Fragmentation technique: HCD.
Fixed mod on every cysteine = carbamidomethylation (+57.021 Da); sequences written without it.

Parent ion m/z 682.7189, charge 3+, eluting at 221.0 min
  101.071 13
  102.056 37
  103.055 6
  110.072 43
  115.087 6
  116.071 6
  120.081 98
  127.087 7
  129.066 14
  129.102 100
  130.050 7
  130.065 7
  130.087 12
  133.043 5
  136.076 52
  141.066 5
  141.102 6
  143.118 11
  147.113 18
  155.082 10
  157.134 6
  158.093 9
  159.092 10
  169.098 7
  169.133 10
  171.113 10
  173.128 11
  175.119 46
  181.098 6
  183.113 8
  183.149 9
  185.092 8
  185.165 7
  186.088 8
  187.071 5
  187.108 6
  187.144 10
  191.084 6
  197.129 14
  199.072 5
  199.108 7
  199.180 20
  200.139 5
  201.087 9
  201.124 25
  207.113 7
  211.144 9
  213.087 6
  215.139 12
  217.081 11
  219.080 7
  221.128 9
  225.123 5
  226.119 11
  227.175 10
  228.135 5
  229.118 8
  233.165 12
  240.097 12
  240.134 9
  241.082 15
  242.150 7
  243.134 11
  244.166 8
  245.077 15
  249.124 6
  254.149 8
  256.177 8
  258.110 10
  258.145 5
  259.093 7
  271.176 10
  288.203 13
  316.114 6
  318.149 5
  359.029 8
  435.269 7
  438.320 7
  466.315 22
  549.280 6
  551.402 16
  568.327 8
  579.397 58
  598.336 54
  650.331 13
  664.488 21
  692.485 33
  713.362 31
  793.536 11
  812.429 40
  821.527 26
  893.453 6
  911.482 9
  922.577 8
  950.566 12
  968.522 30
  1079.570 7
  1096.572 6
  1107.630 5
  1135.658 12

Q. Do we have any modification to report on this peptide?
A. Negative.

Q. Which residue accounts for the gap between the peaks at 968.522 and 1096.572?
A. For a gap of 128.050, the match is glutamine (Q), with residue mass 128.059.

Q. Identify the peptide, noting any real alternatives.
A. RVPLLLEEQGVVDYFLR [high, 99%]

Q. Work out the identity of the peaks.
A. y1 at 175.119, y2 at 288.203, y3 at 435.269, y4 at 598.336, y5 at 713.362, y6 at 812.429, y8 at 968.522, y9 at 1096.572, b2 at 256.177, b4 at 466.315, b5 at 579.397, b6 at 692.485, b7 at 821.527, b8 at 950.566, b10 at 1135.658, b10++ at 568.327, y1-NH3 at 158.093, y2-NH3 at 271.176, b2-NH3++ at 120.081, a4 at 438.320, a5 at 551.402, a6 at 664.488, a8 at 922.577, int VP-CO at 169.133, int PL-CO at 183.149, int QG at 186.088, int VP at 197.129, int LL-CO at 199.180, int PL at 211.144, int LE-CO at 215.139, int LE-H2O at 225.123, int LL at 227.175, int EQ-H2O at 240.097, int EE-H2O at 241.082, int LE at 243.134, int EQ at 258.110, int EE at 259.093, imm. Q at 101.071, imm. E at 102.056, imm. Y at 136.076

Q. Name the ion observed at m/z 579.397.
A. The identity of the m/z 579.397 peak is b5: the first 5 residues (RVPLL), charge 1+.

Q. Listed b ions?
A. b2, b4, b5, b6, b7, b8 and b10.

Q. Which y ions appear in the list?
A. y1, y2, y3, y4, y5, y6, y8 and y9.

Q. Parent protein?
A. CTP synthase 1 (CTPS1, P17812), residues 252 to 268.